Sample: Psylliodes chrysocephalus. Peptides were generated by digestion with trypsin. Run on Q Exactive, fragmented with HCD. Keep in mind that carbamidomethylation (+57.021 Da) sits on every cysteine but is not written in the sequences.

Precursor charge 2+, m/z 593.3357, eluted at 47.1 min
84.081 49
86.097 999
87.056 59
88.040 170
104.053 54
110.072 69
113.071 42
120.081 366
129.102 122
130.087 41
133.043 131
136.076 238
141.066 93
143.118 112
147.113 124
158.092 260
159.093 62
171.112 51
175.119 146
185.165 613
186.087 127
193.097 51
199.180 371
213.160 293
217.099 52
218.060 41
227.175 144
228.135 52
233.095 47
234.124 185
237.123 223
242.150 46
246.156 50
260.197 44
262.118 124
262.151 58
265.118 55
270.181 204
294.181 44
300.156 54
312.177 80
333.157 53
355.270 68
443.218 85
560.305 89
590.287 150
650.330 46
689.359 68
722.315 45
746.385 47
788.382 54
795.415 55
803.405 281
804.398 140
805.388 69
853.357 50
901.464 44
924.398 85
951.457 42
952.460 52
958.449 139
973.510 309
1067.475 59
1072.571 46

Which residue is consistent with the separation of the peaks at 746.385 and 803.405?
The spacing comes out at 57.020. That corresponds to glycine (G), residue mass 57.021.

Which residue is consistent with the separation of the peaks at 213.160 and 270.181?
Difference 57.021, in line with glycine (G) (residue mass 57.021).

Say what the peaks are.
- 147.113: y1
- 260.197: y2
- 560.305: y5
- 746.385: y6
- 803.405: y7
- 973.510: y9
- 1072.571: y10
- 213.160: b2
- 270.181: b3
- 129.102: y1-H2O
- 130.087: y1-NH3
- 185.165: a2
- 228.135: GIG internal
- 84.081: immonium K-NH3
- 86.097: immonium L/I
- 87.056: immonium N
- 159.093: immonium W

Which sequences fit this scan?
LVGIGWGENIK
Chance of being right: 0.99